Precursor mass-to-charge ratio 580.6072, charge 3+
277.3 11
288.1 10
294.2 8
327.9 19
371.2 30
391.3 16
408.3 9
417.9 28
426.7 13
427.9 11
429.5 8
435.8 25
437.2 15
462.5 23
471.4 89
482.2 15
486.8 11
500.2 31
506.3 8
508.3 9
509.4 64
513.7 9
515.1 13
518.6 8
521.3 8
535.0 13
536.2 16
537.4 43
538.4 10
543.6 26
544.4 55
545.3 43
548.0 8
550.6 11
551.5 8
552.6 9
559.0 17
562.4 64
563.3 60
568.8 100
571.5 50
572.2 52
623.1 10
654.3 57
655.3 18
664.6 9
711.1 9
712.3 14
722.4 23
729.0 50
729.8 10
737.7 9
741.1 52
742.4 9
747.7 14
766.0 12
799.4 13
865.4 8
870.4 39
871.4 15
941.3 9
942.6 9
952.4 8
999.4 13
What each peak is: 654.3 is y6, 741.1 is y7 +S, 941.3 is y9 +AE, 471.4 is y9++, 515.1 is y10++ +S, 737.7 is y14++, 712.3 is b6, 799.4 is b7 +S, 999.4 is b9 +AE, 500.2 is b9++, 722.4 is b13++, 766.0 is b14++ +S, 435.8 is y8++ or b8++, 870.4 is y8 or b8, 655.3 is y6 iso1
Sequence: MK(+6.02)PDFSSAESPEMSGK(+6.02) 99%
PTMs: a heavy SILAC label on K2 and a heavy SILAC label on K16
Formula: C60[13C]12H114N18O27S2
Theoretical neutral mass: 1738.7945 Da
Intensity explained: 28%
Backbone bonds with an ion: 7 of 15
From protein: Dehydrogenase/reductase SDR family member 1 (Dhrs1, Q99L04)
Order not fixed by the main ion series: M1-K2, P3-S6, A8-E9, P11-M13, G15-K16

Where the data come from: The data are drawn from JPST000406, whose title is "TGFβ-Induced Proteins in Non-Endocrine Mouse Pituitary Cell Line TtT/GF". Material from Mus musculus was analysed. Conditions of this sample: strain: TtT/GF; material: cultured cells; silac mix: vehicle (light) and SB431542 TGFβ receptor I inhibitor (heavy); fraction: fraction 5. The proteins had been digested by trypsin. The mass spectrometer was LTQ Orbitrap. Fragment masses are of low resolution, good to about 0.5 m/z.